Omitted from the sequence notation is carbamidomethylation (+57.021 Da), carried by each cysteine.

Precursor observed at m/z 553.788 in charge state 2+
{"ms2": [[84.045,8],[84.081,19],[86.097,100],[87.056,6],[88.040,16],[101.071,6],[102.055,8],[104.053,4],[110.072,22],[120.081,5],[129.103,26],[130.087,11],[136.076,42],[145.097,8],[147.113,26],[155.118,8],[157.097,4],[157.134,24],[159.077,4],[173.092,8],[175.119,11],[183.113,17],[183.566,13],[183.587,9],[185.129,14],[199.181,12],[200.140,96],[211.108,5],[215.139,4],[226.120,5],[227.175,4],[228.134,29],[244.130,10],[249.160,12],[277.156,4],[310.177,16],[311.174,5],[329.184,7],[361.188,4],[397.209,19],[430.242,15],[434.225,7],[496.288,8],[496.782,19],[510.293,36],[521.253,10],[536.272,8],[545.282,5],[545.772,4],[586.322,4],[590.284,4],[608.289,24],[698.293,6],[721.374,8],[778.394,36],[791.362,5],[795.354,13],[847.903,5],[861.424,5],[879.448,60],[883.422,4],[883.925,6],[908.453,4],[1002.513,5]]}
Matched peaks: [(86.097, "imm L/I"), (200.140, "a2"), (879.448, "y9"), (778.394, "y8"), (228.134, "b2"), (147.113, "y1"), (129.103, "y1-H2O"), (608.289, "y6"), (84.081, "imm K-NH3"), (130.087, "y1-NH3"), (521.253, "y5"), (84.045, "imm E-H2O"), (102.055, "imm E"), (721.374, "y7"), (329.184, "b3"), (434.225, "y4"), (87.056, "a1"), (211.108, "b2-NH3"), (311.174, "b3-H2O"), (861.424, "y9-H2O"), (215.139, "int. LT"), (159.077, "int. TG"), (586.322, "b6"), (590.284, "y6-H2O"), (361.188, "y7++")]
Sequences that fit:
1) NLTGLSSGTEK [0.50]
2) NLTGLSSGTQ[+0.9840]K [0.40]

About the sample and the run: The specimen is from Homo sapiens. The sample: material: high-grade serous ovarian tumour tissue; clinical group: high-grade serous ovarian cancer. The experiment used HCD for fragmentation.